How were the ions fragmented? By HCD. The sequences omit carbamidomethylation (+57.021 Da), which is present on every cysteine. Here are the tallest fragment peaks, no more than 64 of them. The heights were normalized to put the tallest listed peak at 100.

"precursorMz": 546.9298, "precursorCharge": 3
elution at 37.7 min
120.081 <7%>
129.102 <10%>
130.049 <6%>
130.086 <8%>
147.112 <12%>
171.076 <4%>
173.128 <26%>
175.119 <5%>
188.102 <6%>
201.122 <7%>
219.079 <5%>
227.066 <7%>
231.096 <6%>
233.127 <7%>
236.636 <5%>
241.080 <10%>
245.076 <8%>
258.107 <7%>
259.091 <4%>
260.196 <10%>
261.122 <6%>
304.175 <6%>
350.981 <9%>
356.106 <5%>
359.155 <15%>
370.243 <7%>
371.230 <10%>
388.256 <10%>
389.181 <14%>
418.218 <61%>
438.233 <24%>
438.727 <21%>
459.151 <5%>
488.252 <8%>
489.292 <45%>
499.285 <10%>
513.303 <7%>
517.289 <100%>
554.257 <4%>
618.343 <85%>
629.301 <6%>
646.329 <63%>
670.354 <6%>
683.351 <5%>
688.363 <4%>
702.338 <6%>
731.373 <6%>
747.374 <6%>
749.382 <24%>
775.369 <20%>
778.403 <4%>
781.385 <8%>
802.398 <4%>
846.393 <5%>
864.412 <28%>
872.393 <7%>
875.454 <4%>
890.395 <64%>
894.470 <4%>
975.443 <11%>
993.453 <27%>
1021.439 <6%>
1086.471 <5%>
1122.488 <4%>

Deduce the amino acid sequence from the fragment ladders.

Converting the precursor at m/z 546.9298 (3+) to neutral mass gives 1637.768 Da.

The y series goes from the C-terminus, and its starting value is water plus a proton (19.018):
y1 147.112: +128.094 = K
y2 260.196: +113.084 = L/I
y3 388.256: +128.060 = Q
y5 618.343: +230.087 = a gap that could be E + T
y6 749.382: +131.039 = M
y7 864.412: +115.030 = D
y8 993.453: +129.041 = E
MH+ - last y ion: 645.32 = a gap (residues unknown)

With a proton (1.007) as the starting point, the b ladder from the N-terminus reads:
b2 304.175: +303.168 = a gap that could be F + R
b3 418.218: +114.043 = N
b4 517.289: +99.071 = V
b5 646.329: +129.040 = E
b6 775.369: +129.040 = E
b7 890.395: +115.026 = D
b8 1021.439: +131.044 = M
b9 1122.488: +101.049 = T

Given the precursor mass, the b ion at 1122.488 and the y ion at 388.256 break bonds that are 129.04 apart: E

Reading, N- to C-terminus: {303.168}NVEEDMTEQLK (unresolved stretches are given as masses). Mass does not tell L from I, so L stands for either.

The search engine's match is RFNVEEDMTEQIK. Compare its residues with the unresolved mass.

303.168: RF, 303.170 by calculation
Its calculated mass is 1637.772 Da, and the precursor gives 1637.768.

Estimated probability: 99%
Peak annotations: {"120.081": "imm(F)", "129.102": "y1-H2O", "130.086": "y1-NH3", "147.112": "y1", "227.066": "ED-H2O internal", "231.096": "TE internal", "241.080": "EE-H2O internal", "245.076": "ED internal", "258.107": "EQ internal", "259.091": "EE internal", "260.196": "y2", "304.175": "b2", "359.155": "TEQ internal", "370.243": "y3-H2O", "371.230": "y3-NH3", "388.256": "y3", "418.218": "b3", "489.292": "a4", "499.285": "y4-H2O", "517.289": "b4", "618.343": "y5", "629.301": "b5-NH3", "646.329": "b5", "731.373": "y6-H2O", "747.374": "a6", "749.382": "y6", "775.369": "b6", "846.393": "y7-H2O", "864.412": "y7", "872.393": "b7-H2O", "890.395": "b7", "975.443": "y8-H2O", "993.453": "y8", "1021.439": "b8", "1122.488": "b9"}